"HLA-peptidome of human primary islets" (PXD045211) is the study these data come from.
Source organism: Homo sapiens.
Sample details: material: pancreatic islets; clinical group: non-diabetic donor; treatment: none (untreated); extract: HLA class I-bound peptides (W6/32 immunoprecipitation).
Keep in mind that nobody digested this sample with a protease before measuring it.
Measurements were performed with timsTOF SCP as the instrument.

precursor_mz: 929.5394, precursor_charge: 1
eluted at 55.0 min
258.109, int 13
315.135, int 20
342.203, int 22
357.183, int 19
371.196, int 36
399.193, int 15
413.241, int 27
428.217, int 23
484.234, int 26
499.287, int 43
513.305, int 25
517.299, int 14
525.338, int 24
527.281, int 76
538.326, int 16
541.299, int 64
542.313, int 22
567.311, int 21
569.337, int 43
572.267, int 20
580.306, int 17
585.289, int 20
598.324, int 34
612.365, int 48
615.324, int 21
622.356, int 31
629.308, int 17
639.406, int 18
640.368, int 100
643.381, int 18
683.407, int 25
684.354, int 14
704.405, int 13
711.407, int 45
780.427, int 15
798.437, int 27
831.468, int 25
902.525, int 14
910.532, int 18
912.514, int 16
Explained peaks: {"y6": 517.299, "b3": 342.203, "b4": 413.241, "b6": 541.299, "b7": 640.368, "b8": 711.407, "b9": 798.437, "y6-H2O": 499.287, "b7-H2O": 622.356, "b9-H2O": 780.427, "a6": 513.305, "a7": 612.365, "a8": 683.407, "precursor-NH3": 912.514, "internal DAA": 258.109, "internal DAAG": 315.135, "internal LDAA": 371.196}
Best candidate: LLDAAGVASL
Probability correct: 99%
Calculated monoisotopic mass: 928.5229 Da
Precursor error: +9.9 ppm
Matched intensity: 52%
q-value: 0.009
Protein: 60 kDa heat shock protein, mitochondrial (HSPD1, P10809)
Protein's organism: Homo sapiens
Order taken from the database: L1-D3, A5-G6